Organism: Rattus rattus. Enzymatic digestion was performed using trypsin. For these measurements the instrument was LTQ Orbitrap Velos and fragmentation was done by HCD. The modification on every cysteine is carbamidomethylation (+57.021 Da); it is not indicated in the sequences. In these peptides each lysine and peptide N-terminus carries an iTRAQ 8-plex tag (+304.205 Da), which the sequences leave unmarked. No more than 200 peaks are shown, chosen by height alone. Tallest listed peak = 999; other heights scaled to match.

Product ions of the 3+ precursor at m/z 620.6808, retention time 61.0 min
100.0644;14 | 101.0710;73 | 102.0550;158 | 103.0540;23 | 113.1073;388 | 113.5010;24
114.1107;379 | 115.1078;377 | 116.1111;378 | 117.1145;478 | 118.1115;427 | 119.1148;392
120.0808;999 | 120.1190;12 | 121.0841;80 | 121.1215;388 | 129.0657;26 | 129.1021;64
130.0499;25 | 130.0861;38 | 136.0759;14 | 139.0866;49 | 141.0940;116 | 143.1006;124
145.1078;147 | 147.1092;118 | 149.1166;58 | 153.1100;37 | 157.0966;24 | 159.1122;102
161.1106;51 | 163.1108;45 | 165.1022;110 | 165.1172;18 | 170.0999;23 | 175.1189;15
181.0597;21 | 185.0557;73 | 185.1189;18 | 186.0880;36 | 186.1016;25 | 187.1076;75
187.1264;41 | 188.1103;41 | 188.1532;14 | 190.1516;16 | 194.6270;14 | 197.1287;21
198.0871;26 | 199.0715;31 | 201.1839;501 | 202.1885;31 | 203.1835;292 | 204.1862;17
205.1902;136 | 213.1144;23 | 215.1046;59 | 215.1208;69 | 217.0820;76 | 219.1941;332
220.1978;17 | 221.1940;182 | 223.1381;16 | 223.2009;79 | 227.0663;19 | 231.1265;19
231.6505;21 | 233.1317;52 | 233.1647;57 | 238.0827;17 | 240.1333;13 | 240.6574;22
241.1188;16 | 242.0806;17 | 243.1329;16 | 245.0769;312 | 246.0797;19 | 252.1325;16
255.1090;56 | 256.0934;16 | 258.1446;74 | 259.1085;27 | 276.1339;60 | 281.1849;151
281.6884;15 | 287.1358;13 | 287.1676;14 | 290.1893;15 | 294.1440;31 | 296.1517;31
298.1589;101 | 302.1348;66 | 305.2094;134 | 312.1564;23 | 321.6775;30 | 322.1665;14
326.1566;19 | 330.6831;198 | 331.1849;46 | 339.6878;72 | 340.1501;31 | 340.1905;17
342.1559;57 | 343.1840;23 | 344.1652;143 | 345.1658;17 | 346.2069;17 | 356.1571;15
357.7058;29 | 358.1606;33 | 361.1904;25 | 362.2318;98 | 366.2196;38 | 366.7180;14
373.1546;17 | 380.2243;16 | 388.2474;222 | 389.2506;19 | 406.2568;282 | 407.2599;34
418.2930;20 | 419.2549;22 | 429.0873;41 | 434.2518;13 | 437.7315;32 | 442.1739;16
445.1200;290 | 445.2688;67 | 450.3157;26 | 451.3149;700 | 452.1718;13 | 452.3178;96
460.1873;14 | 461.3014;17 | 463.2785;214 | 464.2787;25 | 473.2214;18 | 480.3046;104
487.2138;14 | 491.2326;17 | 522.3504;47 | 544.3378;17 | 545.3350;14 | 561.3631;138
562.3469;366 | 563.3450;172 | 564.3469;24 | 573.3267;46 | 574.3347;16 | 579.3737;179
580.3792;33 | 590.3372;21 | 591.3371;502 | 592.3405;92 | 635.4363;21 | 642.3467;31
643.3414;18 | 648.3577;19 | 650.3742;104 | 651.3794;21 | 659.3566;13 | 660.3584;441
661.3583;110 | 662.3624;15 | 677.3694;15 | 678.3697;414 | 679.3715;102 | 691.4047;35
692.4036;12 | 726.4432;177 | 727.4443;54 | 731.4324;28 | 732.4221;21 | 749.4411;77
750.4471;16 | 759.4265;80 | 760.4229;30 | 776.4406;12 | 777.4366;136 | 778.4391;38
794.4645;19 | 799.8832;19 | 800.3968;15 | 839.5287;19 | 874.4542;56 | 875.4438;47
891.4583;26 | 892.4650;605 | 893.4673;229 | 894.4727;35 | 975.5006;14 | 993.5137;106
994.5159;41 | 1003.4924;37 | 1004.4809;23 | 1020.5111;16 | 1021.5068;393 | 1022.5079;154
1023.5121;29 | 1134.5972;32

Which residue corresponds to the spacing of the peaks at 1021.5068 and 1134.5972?
Gap: 113.0904 | Match: leucine or isoleucine (L/I) | Residue mass: 113.0841

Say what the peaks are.
- 101.07: Q immonium
- 102.06: E immonium
- 113.11: tag reporter
- 114.11: tag reporter
- 115.11: tag reporter
- 116.11: tag reporter
- 117.11: tag reporter
- 118.11: tag reporter
- 119.11: tag reporter
- 120.12: tag reporter
- 121.12: tag reporter
- 159.11: int(SV-CO)
- 186.09: int(GQ)
- 187.11: int(SV)
- 215.10: int(VD)
- 217.08: int(DE-CO)
- 227.07: int(DE-H2O)
- 243.13: int(EL)
- 245.08: int(DE)
- 246.08: int(DE) M+1
- 276.13: int(FQ)
- 290.19: y2^2
- 302.13: int(SVD)
- 305.21: whole tag
- 340.15: int(DEL-H2O)
- 358.16: int(DEL)
- 406.26: b1
- 407.26: b1 M+1
- 445.27: b2-H2O
- 451.31: y1
- 452.32: y1 M+1
- 463.28: b2
- 464.28: b2 M+1
- 561.36: y2-H2O
- 562.35: y2-NH3
- 563.35: y2-NH3 M+1
- 564.35: y2-NH3 M+2
- 573.33: b3-H2O
- 574.33: b3-H2O M+1
- 579.37: y2
- 580.38: y2 M+1
- 591.34: b3
- 592.34: b3 M+1
- 650.37: a4
- 651.38: a4 M+1
- 660.36: b4-H2O
- 661.36: b4-H2O M+1
- 662.36: b4-H2O M+2
- 678.37: b4
- 679.37: b4 M+1
- 726.44: y3
- 727.44: y3 M+1
- 749.44: a5
- 750.45: a5 M+1
- 759.43: b5-H2O
- 760.42: b5-H2O M+1
- 777.44: b5
- 778.44: b5 M+1
- 839.53: y4
- 874.45: b6-H2O
- 875.44: b6-NH3
- 892.47: b6
- 893.47: b6 M+1
- 894.47: b6 M+2
- 993.51: a7
- 994.52: a7 M+1
- 1003.49: b7-H2O
- 1004.48: b7-NH3
- 1021.51: b7
- 1022.51: b7 M+1
- 1023.51: b7 M+2
- 1134.60: b8

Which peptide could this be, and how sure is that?
TGQSVDELFQK
Conf.: firm

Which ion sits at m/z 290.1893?
The signal at m/z 290.1893 is annotated y2^2: the last 2 residues (QK), charge 2+.

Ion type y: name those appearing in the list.
y1, y2, y3 and y4.

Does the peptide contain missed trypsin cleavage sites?
None were missed.